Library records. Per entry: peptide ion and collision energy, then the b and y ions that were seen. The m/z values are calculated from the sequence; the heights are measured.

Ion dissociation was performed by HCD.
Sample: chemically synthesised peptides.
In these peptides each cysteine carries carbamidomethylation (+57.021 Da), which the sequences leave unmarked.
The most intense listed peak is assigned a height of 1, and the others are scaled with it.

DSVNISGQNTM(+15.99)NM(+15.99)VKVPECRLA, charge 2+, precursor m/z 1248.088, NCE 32
203.066 0.02 "b2+"
302.135 0.02 "b3+"
359.240 0.02 "y3+"
416.178 0.13 "b4+"
519.271 0.12 "y4+"
529.262 0.06 "b5+"
616.294 0.02 "b6+"
648.313 0.03 "y5+"
745.366 1.00 "y6+"
844.435 0.20 "y7+"
847.905 0.02 "y14++"
972.530 0.10 "y8+"
1071.598 0.03 "y9+"

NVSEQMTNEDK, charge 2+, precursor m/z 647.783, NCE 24
147.113 0.01 "y1+"
214.119 0.39 "b2+"
262.140 0.02 "y2+"
301.151 0.04 "b3+"
391.182 0.01 "y3+"
430.193 0.02 "b4+"
433.190 0.01 "y7++"
497.711 0.01 "y8++"
505.225 0.04 "y4+"
541.227 0.05 "y9++"
558.252 0.02 "b5+"
590.761 0.03 "y10++"
606.273 0.08 "y5+"
689.292 0.02 "b6+"
737.313 0.10 "y6+"
790.340 0.01 "b7+"
865.372 0.11 "y7+"
994.415 0.13 "y8+"
1033.426 0.01 "b9+"
1081.447 1.00 "y9+"
1148.452 0.01 "b10+"

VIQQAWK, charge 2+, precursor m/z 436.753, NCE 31
147.113 0.16 "y1+"
213.160 0.24 "b2+"
330.677 0.03 "y5++"
333.192 0.28 "y2+"
341.218 0.03 "b3+"
387.219 0.07 "y6++"
404.229 0.27 "y3+"
532.288 0.22 "y4+"
540.314 0.02 "b5+"
660.346 1.00 "y5+"
773.430 0.42 "y6+"

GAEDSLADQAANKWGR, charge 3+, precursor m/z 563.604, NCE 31
129.066 0.31 "b2+"
175.119 0.05 "y1+"
232.140 0.14 "y2+"
258.108 0.06 "b3+"
330.682 0.01 "y5++"
366.201 0.01 "y6++"
373.135 0.04 "b4+"
401.720 0.03 "y7++"
418.220 0.22 "y3+"
460.167 0.03 "b5+"
465.749 0.17 "y8++"
523.262 0.36 "y9++"
546.315 0.08 "y4+"
558.781 1.00 "y10++"
615.323 0.34 "y11++"
658.839 0.52 "y12++"
660.358 0.16 "y5+"
716.352 0.58 "y13++"
731.395 0.26 "y6+"
780.874 0.36 "y14++"
802.432 0.27 "y7+"
930.490 0.19 "y8+"
1045.517 0.21 "y9+"
1116.554 0.19 "y10+"

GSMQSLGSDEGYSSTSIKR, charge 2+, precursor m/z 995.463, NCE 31
175.119 0.20 "y1+"
404.160 0.09 "b4+"
491.192 0.08 "b5+"
778.442 0.26 "y7+"
793.886 0.26 "y15++"
857.916 0.10 "y16++"
923.436 0.13 "y17++"
941.505 0.12 "y8+"
998.527 0.26 "y9+"
1127.569 0.23 "y10+"
1242.596 0.31 "y11+"
1329.628 0.26 "y12+"
1386.650 1.00 "y13+"
1499.734 0.21 "y14+"
1586.766 0.45 "y15+"

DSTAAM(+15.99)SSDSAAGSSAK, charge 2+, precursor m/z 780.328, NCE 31
147.113 0.08 "y1+"
203.066 0.04 "b2+"
218.150 0.07 "y2+"
304.114 0.13 "b3+"
305.182 0.15 "y3+"
375.151 0.19 "b4+"
392.214 0.10 "y4+"
446.188 0.21 "b5+"
449.235 0.26 "y5+"
520.273 0.21 "y6+"
557.738 0.14 "y12++"
591.310 0.14 "y7+"
628.775 0.08 "y14++"
678.342 0.18 "y8+"
679.299 0.11 "y15++"
680.256 0.04 "b7+"
793.369 0.24 "y9+"
880.401 0.43 "y10+"
967.433 1.00 "y11+"
1114.468 0.62 "y12+"
1185.505 0.53 "y13+"
1256.542 0.12 "y14+"

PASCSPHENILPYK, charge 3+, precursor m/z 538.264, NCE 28
147.113 0.42 "y1+"
169.097 0.46 "b2+"
256.129 0.09 "b3+"
310.176 0.11 "y2+"
369.155 0.20 "b7++"
407.229 0.79 "y3+"
433.677 0.15 "b8++"
490.698 0.33 "b9++"
507.274 0.11 "y8++"
520.313 0.06 "y4+"
547.240 0.60 "b10++"
555.801 0.17 "y9++"
599.317 0.16 "y10++"
603.782 0.31 "b11++"
679.332 0.25 "y11++"
722.848 1.00 "y12++"
733.840 0.08 "b13++"
747.440 0.09 "y6+"
758.367 0.88 "y13++"
876.483 0.16 "y7+"
1093.473 0.04 "b10+"
1197.626 0.04 "y10+"
1206.557 0.08 "b11+"

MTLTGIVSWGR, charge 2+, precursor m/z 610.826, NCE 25
175.119 0.13 "y1+"
232.140 0.06 "y2+"
233.095 0.60 "b2+"
346.180 0.08 "b3+"
418.220 0.13 "y3+"
438.240 0.05 "y8++"
447.227 0.17 "b4+"
494.782 0.14 "y9++"
504.249 0.09 "b5+"
505.252 0.42 "y4+"
545.306 0.03 "y10++"
604.320 0.82 "y5+"
617.333 0.07 "b6+"
716.401 0.04 "b7+"
717.404 0.23 "y6+"
774.426 0.95 "y7+"
875.473 1.00 "y8+"
988.557 0.59 "y9+"
1089.605 0.23 "y10+"

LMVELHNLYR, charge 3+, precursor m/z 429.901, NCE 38
175.119 0.38 "y1+"
245.132 0.11 "b2+"
338.182 0.16 "y2+"
351.688 0.66 "y5++"
408.230 0.13 "y6++"
451.266 0.27 "y3+"
472.751 0.03 "y7++"
473.243 0.02 "b4+"
522.285 0.04 "y8++"
565.309 1.00 "y4+"
702.368 0.77 "y5+"
815.452 0.41 "y6+"
944.495 0.39 "y7+"
1043.563 0.07 "y8+"

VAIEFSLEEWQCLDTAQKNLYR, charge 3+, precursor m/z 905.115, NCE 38
171.113 0.52 "b2+"
175.119 0.53 "y1+"
284.197 0.17 "b3+"
338.182 0.32 "y2+"
451.266 0.24 "y3+"
497.277 0.07 "y8++"
565.309 0.44 "y4+"
611.333 0.08 "y10++"
691.348 0.11 "y11++"
693.404 0.33 "y5+"
755.378 0.06 "y12++"
821.463 0.30 "y6+"
848.417 0.20 "y13++"
892.500 0.48 "y7+"
977.460 0.07 "y15++"
993.548 0.82 "y8+"
1108.575 0.79 "y9+"
1221.659 0.50 "y10+"
1381.689 1.00 "y11+"
1509.748 0.39 "y12+"
1695.827 0.22 "y13+"

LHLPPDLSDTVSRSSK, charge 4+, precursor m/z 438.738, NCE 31
147.113 0.57 "y1+"
251.150 0.63 "b2+"
332.193 0.08 "y6++"
364.234 1.00 "b3+"
382.717 0.39 "y7++"
431.221 0.10 "y12+++"
440.230 0.44 "y8++"
461.287 0.11 "b4+"
483.746 0.99 "y9++"
540.288 0.22 "y10++"
564.310 0.65 "y5+"
597.802 0.09 "y11++"
646.328 0.23 "y12++"
663.378 0.52 "y6+"
673.367 0.48 "b6+"
764.426 0.33 "y7+"
786.451 0.08 "b7+"
966.485 0.11 "y9+"

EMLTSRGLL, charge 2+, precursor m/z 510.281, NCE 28
132.102 0.19 "y1+"
245.186 0.04 "y2+"
261.090 0.26 "b2+"
323.698 0.05 "y6++"
374.174 0.02 "b3+"
380.240 0.08 "y7++"
458.309 0.03 "y4+"
545.341 0.47 "y5+"
646.388 1.00 "y6+"
759.472 0.74 "y7+"
775.377 0.05 "b7+"
888.461 0.06 "b8+"
890.513 0.04 "y8+"